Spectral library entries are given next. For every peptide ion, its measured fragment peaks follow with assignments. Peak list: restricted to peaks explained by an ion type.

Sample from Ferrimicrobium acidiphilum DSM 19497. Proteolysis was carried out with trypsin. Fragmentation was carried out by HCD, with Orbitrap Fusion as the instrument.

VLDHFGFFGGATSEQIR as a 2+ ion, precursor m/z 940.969
175.1185	52	y1
437.2516	142	a4
465.2479	205	b4
584.3190	167	a5
612.3168	289	b5
669.3314	79	b6
733.3814	105	y6
777.3783	300	y14++
777.8843	403	y14++ 13C
816.4088	232	b7
834.8950	413	y15++
861.4487	104	y8
891.4321	115	y16++
918.4642	483	y9
931.9656	306	parent-H2O++
932.4651	407	parent-NH3++
963.4738	185	b8
1065.5342	435	y10
1212.5977	248	y11
1269.6257	999	y12
1416.6913	577	y13
Confidence in the match: very strong, 99%

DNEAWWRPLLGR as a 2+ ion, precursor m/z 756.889
159.0916	41	Imm-W
175.1200	63	y1
230.0781	69	b2
359.1189	69	b3
413.1357	41	b4-NH3
430.1570	94	b4
555.3627	191	y5
577.8344	238	y9++
616.2379	58	b5
694.4391	89	y6-NH3
699.3773	999	y11++
747.8862	70	parent-H2O++
748.3765	212	parent-NH3++
880.5176	254	y7-NH3
958.4203	101	b7
1066.5922	141	y8-NH3
1137.6340	77	y9-NH3
1338.6587	63	b11
Confidence in the match: very strong, 99%